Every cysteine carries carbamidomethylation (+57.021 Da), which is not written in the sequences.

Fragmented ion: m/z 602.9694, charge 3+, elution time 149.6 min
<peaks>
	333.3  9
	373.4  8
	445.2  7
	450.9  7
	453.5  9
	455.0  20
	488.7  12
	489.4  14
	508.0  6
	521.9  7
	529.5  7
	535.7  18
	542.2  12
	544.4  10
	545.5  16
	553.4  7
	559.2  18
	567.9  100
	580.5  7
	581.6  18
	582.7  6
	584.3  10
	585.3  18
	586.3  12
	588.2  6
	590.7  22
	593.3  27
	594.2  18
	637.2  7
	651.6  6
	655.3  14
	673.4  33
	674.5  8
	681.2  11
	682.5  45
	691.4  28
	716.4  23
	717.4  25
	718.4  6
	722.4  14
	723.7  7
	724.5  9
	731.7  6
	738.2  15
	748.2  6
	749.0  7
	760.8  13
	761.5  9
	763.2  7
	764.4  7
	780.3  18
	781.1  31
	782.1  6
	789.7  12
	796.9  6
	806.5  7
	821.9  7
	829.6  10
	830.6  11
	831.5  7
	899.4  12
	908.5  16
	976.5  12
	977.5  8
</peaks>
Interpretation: ITDLTEPEWEFLWK (secure, 99%)
Formula: C87H123N17O25
Theoretical neutral mass: 1805.8876 Da
Bond coverage: 7 of 13
Order not shown by the fragments: I1-T2, D3-T5, P7-E8, F11-L12, W13-K14
Labelled peaks:
- y2, 333.3
- y4, 593.3
- y5, 722.4
- y6, 908.5
- y8++, 567.9
- y12++, 796.9
- b5, 544.4
- b6, 673.4
- b8, 899.4
- b12++, 738.2
- b13-H2O++, 821.9
- b6 isotope, 674.5

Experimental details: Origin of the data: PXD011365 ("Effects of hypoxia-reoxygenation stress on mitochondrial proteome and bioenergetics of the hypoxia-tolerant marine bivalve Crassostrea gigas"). The biological source of the sample is Magallana gigas. Recorded for this sample: material: gill mitochondria; extract: phosphoprotein-enriched mitochondrial proteins. The sample was digested using trypsin. The data were collected using CID fragmentation. Fragments were measured at unit resolution, so match them within 0.5 m/z.